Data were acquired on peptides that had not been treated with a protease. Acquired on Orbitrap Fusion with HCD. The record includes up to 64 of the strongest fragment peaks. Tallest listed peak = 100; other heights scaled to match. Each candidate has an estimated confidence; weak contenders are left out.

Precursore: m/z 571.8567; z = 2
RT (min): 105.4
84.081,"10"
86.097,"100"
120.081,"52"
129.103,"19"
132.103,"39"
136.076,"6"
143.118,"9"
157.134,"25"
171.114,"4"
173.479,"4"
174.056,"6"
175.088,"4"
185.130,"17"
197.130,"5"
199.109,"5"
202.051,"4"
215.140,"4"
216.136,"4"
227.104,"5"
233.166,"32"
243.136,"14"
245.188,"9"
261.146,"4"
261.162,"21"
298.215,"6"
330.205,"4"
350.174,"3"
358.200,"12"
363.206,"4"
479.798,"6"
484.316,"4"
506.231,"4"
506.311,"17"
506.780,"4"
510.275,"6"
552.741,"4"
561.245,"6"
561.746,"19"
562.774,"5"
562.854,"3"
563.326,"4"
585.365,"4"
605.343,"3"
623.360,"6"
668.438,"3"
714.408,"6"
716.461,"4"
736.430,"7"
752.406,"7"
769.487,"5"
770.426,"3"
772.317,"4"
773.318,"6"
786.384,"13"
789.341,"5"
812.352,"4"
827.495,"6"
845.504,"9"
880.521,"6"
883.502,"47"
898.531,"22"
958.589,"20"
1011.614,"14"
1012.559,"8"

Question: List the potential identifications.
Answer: ALLEKLTELL
How sure: 0.99
Runners-up: none close

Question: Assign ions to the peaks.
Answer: 132.103 = y1, 245.188 = y2, 716.461 = y6, 845.504 = y7, 958.589 = y8, 479.798 = y8^2+, 185.130 = b2, 298.215 = b3, 668.438 = b6, 769.487 = b7, 898.531 = b8, 1011.614 = b9, 506.311 = b9^2+, 827.495 = y7-H2O, 880.521 = b8-H2O, 157.134 = a2, 562.854 = prec-H2O^2+, 197.130 = internal LT-H2O, 215.140 = internal LT, 243.136 = internal LE, 484.316 = internal LLEK, 84.081 = imm K-NH3, 86.097 = imm L/I
Likely interfering peptide: FLFSKFIEL, charge 2, m/z 572.33; its peaks: 261.146 = y2, 261.162 = b2, 623.360 = b5, 736.430 = y6, 770.426 = b6, 883.502 = y7, 1012.559 = b8